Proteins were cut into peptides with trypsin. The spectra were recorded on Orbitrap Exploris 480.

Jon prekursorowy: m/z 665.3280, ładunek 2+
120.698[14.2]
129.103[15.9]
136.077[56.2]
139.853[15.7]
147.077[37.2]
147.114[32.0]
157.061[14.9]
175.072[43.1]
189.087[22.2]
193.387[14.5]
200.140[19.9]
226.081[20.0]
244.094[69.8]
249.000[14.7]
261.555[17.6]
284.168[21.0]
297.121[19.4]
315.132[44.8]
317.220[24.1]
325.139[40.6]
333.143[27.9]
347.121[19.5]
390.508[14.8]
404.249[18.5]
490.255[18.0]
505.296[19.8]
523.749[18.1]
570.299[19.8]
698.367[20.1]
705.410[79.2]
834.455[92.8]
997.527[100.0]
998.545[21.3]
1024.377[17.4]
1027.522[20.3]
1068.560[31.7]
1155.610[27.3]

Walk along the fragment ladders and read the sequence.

A precursor at m/z 665.3280 with charge 2+ means a neutral mass of 1328.641 Da.

y series from the C-terminal end, starting value H2O + H+ (19.018):
y1 147.114: +128.096 = K
y3 317.220: +170.106 = a gap (could be A + V, or G + L/I, in either order)
y4 404.249: +87.029 = S
y5 505.296: +101.047 = T
y7 705.410: +200.114 = a gap (could be L/I + S, or T + V, in either order)
y8 834.455: +129.045 = E
y9 997.527: +163.072 = Y
y10 1068.560: +71.033 = A
y11 1155.610: +87.050 = S
End of the y ladder to MH+: 174.04 = unidentified residues

b ions, from the N-terminus, starting at a proton (1.007):
b2 175.072: +174.065 = a mass that would fit S + S
b4 333.143: +158.071 = a gap (could be A + S, or G + T, in either order)

These steps get as far as [174.065]SAYE[200.114]TS[170.106]K, leaving the gaps open.

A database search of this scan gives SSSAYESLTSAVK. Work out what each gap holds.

174.065: SS, 174.064 by calculation
200.114: SL, 200.116 by calculation
170.106: AV, 170.106 by calculation
The whole peptide comes to 1328.646 Da, against 1328.641 measured.

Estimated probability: 99%
Ions assigned: y1-H2O (129.103) | imm. Y (136.077) | a2 (147.077) | y1 (147.114) | b2-H2O (157.061) | b2 (175.072) | int. TS (189.087) | b3-H2O (244.094) | b4-H2O (315.132) | y3 (317.220) | b4 (333.143) | y4 (404.249) | y9-H2O 2+ (490.255) | y5 (505.296) | y7 (705.410) | y8 (834.455) | y9 (997.527) | y10 (1068.560) | y11 (1155.610)